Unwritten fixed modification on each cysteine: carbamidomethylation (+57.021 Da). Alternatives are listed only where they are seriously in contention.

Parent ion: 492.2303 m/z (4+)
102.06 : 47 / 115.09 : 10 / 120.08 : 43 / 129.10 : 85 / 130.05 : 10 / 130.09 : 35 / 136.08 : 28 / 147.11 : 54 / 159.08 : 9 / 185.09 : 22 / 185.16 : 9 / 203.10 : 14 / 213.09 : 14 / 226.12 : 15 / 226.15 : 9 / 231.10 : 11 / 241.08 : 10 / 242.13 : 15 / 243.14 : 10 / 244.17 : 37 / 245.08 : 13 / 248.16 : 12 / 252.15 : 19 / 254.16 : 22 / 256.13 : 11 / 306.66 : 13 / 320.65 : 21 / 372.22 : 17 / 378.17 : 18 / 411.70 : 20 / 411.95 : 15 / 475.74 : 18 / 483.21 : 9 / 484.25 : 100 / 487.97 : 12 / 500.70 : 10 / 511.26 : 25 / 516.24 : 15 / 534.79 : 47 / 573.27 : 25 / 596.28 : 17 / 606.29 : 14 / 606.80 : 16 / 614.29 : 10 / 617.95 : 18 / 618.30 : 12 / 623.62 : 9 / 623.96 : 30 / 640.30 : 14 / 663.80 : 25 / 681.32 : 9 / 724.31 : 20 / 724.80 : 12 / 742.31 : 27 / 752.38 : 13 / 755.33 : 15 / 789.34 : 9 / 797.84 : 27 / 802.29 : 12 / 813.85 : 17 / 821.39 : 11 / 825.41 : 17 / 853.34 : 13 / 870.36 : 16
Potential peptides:
1. PRQEEDEDYREFPQK, 98%
Elemental formula: C84H124N24O31; Explained intensity: 57%; Cleavages seen: 9 of 14; Organism: Homo sapiens; Precursor neutral mass: 1964.892 Da
Fragment assignments:
ion	m/z
y7++	484.25
y1-H2O+	129.10
y1+	147.11
imm(E)	102.06
imm(F)	120.08
y1-NH3+	130.09
imm(Y)	136.08
b12++	797.84
b4+	511.26
y10++	663.80
b2+	254.16
b5++	320.65
b11++	724.31
b6++	378.17
y7-NH3++	475.74
internal YREF	596.28
y3+	372.22
y9++ isotope	606.80
internal PQ	226.12
b6+	755.33
y9++	606.29
b5+	640.30
internal ED	245.08
precursor-NH3++++	487.97
b4++	256.13
b11+++	483.21
b12-NH3++	789.34
y14+++	623.62

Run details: Sample source (organism): Homo sapiens. The sample: material: colorectal tissue, microdissected cells (FFPE); clinical group: adenoma. Cleavage enzyme: trypsin. MS2 fragmentation method: HCD.